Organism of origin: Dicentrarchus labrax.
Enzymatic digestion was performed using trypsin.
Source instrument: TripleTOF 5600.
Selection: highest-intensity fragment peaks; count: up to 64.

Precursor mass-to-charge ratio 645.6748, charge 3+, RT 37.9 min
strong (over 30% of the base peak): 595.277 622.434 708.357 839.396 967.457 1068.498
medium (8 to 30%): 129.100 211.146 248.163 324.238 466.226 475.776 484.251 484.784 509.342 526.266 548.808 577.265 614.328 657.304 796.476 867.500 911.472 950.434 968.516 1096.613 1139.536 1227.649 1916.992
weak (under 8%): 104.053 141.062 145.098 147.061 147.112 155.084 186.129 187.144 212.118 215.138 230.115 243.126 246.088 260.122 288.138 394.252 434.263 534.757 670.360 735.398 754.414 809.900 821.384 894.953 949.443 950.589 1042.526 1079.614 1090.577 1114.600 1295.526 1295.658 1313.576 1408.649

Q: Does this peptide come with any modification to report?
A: Yes. Modification(s): propionamide on C7.

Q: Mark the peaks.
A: 104.053: imm M | 129.100: y1-H2O | 147.112: y1 | 230.115: int TQ | 246.088: int C[Propionamide]A | 248.163: y2 | 288.138: int IC[Propionamide] | 434.263: b8²⁺ | 466.226: y4 | 475.776: b9-H2O²⁺ | 484.784: b9²⁺ | 509.342: b5 | 534.757: y9²⁺ | 548.808: b10²⁺ | 577.265: y5-H2O | 595.277: y5 | 614.328: b11²⁺ | 622.434: b6 | 657.304: y11²⁺ | 670.360: int PIIC[Propionamide]AT | 708.357: y6 | 735.398: b13²⁺ | 796.476: b7 | 809.900: y14-H2O²⁺ | 821.384: y7-H2O | 839.396: y7 | 867.500: b8 | 894.953: b16²⁺ | 911.472: y16²⁺ | 949.443: y8-H2O | 950.434: y8-NH3 | 967.457: y8 | 1068.498: y9 | 1096.613: b10 | 1139.536: y10 | 1227.649: b11 | 1313.576: y11 | 1408.649: y12-H2O

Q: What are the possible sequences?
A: IGKPIIC[Propionamide]ATQMLESMTK
How sure: 99%

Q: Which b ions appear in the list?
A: b5, b6, b7, b8, b9, b10, b11, b13 and b16.

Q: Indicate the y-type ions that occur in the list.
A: y1, y2, y4, y5, y6, y7, y8, y9, y10, y11 and y16.